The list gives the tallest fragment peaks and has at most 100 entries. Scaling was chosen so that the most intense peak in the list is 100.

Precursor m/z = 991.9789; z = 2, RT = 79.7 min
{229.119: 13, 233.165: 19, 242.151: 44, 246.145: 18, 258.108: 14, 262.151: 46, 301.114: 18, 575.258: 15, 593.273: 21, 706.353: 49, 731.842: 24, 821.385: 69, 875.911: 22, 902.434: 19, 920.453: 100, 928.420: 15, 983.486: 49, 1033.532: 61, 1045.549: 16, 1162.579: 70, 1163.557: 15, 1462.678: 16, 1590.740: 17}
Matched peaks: y2 at 262.151, internal DAN at 301.114, y7 at 706.353, b13^2+ at 731.842, y8 at 821.385, b10 at 1162.579, b13 at 1462.678
Best hit: GNRNRTQHPTDANATSSR
Confidence: about even, 60%
Also possible: -
Observed mass: 1981.943 Da

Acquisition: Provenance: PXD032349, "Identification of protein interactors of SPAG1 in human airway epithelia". The sample was taken from Homo sapiens. Digestion of the proteins employed trypsin. Instrument: Q Exactive HF, HCD.